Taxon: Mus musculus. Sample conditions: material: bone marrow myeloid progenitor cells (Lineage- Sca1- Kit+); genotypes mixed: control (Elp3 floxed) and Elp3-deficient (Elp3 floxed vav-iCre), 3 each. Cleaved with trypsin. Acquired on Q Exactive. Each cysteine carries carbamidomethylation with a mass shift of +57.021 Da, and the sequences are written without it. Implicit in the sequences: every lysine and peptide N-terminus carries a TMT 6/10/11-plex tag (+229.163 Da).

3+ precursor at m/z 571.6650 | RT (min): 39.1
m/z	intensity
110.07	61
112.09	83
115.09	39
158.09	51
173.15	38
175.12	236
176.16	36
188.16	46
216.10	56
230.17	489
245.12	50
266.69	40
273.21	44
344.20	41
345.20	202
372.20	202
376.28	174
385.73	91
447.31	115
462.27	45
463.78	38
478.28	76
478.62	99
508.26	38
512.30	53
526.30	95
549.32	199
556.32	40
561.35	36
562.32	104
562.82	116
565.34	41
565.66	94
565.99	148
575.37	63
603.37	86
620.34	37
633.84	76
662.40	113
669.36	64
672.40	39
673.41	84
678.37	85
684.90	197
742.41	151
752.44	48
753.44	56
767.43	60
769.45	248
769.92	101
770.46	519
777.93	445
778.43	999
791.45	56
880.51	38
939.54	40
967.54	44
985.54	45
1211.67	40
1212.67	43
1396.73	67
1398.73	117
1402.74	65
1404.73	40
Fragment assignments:
* 376.28 = y1 +K
* 447.31 = y2 +A
* 575.37 = y3 +Q
* 662.40 = y4 +S
* 791.45 = y5 +E
* 603.37 = y7++ +GK
* 684.90 = y8++ +Y
* 345.20 = b1 +D
* 508.26 = b2 +Y
* 526.30 = b5++ +GKE
* 633.84 = b7++ +SQ
* 669.36 = b8++ +A
* 565.66 = precursor-H2O+++
* 565.99 = precursor-NH3+++
* 230.17 = whole tag
Putative peptide: DYGKESQAK 0.99
Modifications: only the fixed ones
Intensity explained: 27%
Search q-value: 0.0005
Taxon: Mus musculus
Residues whose order the peaks leave open: G3-K4